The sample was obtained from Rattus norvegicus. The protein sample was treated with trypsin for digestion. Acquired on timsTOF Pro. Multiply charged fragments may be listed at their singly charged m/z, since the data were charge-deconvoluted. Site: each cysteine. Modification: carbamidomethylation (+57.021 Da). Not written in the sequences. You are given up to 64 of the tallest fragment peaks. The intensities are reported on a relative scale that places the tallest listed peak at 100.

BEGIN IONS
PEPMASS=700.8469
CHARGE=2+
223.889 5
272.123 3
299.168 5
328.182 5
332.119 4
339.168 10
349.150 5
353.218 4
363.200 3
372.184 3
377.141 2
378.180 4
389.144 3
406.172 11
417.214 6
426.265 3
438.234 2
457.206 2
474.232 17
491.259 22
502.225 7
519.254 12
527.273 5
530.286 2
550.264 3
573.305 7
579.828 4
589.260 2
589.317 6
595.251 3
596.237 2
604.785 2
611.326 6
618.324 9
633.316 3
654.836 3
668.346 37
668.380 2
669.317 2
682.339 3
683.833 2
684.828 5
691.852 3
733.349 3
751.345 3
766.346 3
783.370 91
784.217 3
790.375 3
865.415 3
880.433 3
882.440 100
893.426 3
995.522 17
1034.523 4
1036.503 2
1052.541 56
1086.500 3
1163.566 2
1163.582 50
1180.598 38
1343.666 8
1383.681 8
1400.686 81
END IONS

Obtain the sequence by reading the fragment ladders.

In neutral form, the 2+ precursor at m/z 700.8469 has a mass of 1399.679 Da.

We read the y series from the C-terminus, starting from water plus a proton (19.018):
y(n) 611.326: +592.308 = a gap, left open
y(n) 668.346: +57.020 = G
y(n) 783.370: +115.024 = D
y(n) 882.440: +99.070 = V
y(n) 995.522: +113.082 = L/I
y(n) 1052.541: +57.019 = G
y(n) 1180.598: +128.057 = Q
y(n) 1343.666: +163.068 = Y
From the last y ion up to MH+: 57.02 = G

b series, read from the N-terminus, beginning at a proton (1.007):
b(n) 349.150: +348.143 = a gap, left open
b(n) 406.172: +57.022 = G
b(n) 519.254: +113.082 = L/I
b(n) 618.324: +99.070 = V
b(n) 733.349: +115.025 = D
b(n) 790.375: +57.026 = G
From the final b ion to the full peptide (MH+, water subtracted): 592.30 = a gap, left open

Putting the steps together: GYQGLVDG<592.308>. This is not a full sequence. L = Leu or Ile.

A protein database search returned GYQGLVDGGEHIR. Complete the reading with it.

- GEHIR: calculated 592.308, observed 592.308
Calculated mass 1399.684 Da; observed 1399.679 Da.

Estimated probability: 99%
Fragment matches:
mz,ion
611.326,y(5)
668.346,y(6)
783.370,y(7)
882.440,y(8)
995.522,y(9)
1052.541,y(10)
1180.598,y(11)
1343.666,y(12)
349.150,b(3)
406.172,b(4)
519.254,b(5)
618.324,b(6)
733.349,b(7)
790.375,b(8)
766.346,y(7)-NH3
865.415,y(8)-NH3
1034.523,y(10)-H2O
1163.582,y(11)-NH3
332.119,b(3)-NH3
389.144,b(4)-NH3
502.225,b(5)-NH3
604.785,b(12)-H2O^2
491.259,a(5)
691.852,prec-H2O^2
1400.686,prec
272.123,internal-VDG
299.168,internal-QGL